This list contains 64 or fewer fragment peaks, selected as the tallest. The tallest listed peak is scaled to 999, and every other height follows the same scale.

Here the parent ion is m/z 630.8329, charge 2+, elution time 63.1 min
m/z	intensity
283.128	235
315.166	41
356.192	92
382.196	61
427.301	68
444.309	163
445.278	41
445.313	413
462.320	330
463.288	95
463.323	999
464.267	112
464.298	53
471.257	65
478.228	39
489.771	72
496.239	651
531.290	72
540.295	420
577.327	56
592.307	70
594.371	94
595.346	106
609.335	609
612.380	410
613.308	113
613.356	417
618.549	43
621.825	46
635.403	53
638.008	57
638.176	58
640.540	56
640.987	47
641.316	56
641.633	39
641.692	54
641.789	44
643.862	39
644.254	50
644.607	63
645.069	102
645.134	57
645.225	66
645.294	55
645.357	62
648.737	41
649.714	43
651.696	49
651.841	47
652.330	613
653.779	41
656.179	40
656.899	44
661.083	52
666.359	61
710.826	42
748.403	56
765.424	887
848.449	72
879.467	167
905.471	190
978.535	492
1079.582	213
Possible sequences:
1) VQQGPVGVNVTY - 99%
Mods: none
Error: +0.2 ppm
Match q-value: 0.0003
Order taken from the database: V1-Q3, P5-V6
Matched peaks: 765.424 = b_8; 496.239 = y_4; 652.330 = y_6; 609.335 = b_6; 978.535 = b_10; 283.128 = y_2; 1079.582 = b_11; 905.471 = y_9; 879.467 = b_9; 356.192 = b_3; 848.449 = y_8; 592.307 = b_6-NH3; 382.196 = y_3; 666.359 = b_7; 748.403 = b_8-NH3; 621.825 = precursor-H2O^2; 315.166 = internal NVT; 478.228 = y_4-H2O

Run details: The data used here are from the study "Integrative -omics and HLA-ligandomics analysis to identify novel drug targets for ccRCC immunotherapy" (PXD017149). Sample species: Homo sapiens. HLA class I (W6/32) and class II (Tü39, L243) peptide complexes immunoaffinity purified from tissue; peptides analysed by reversed-phase nanoLC-MS/MS on LTQ Orbitrap, five technical replicates per sample; Proteome Discoverer search, unspecific cleavage, 5% FDR. Conditions of this sample: material: tumor tissue; clinical group: clear cell renal cell carcinoma; extract: HLA class I peptides (W6/32 immunoprecipitation). There was no protease digestion in this experiment. Mass spectrometer LTQ Orbitrap, fragmentation CID.